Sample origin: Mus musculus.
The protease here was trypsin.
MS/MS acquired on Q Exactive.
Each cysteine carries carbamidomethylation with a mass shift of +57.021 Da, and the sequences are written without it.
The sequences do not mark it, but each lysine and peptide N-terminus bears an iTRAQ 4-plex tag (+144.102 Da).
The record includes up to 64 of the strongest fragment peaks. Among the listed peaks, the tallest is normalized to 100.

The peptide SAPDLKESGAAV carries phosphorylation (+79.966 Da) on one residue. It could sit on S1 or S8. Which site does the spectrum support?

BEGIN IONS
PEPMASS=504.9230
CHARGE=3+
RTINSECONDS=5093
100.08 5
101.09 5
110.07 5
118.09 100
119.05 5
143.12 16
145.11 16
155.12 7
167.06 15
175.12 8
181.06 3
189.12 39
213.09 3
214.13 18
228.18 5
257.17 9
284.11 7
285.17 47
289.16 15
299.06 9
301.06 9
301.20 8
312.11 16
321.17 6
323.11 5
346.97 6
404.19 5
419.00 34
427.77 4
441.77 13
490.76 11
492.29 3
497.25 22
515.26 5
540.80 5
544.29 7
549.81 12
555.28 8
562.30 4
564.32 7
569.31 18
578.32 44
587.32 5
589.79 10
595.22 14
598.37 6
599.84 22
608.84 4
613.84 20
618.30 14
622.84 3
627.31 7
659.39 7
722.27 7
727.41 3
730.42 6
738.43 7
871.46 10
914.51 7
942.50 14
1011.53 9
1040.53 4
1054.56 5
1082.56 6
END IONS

The peptide is S[Phospho]APDLKESGAAV; the site is S1. There is a fit between b1 at 312.11 and b7++ at 555.28 and S1, and none between b1 at 312.11 and b7++ at 555.28 and S8.

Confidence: firm, 99%
Annotation:
118.09: y1
145.11: intact tag
189.12: y2
213.09: int. PD
284.11: a1
285.17: b2-H3PO4
312.11: b1
441.77: b6-H3PO4++
490.76: b6++
497.25: b4-H3PO4
549.81: b8-H3PO4++
555.28: b7++
578.32: b9-H3PO4++
589.79: b8-H2O++
595.22: b4
598.37: int. PDLK
613.84: b10-H3PO4++
618.30: b9-H2O++
627.31: b9++
727.41: int. PDLKE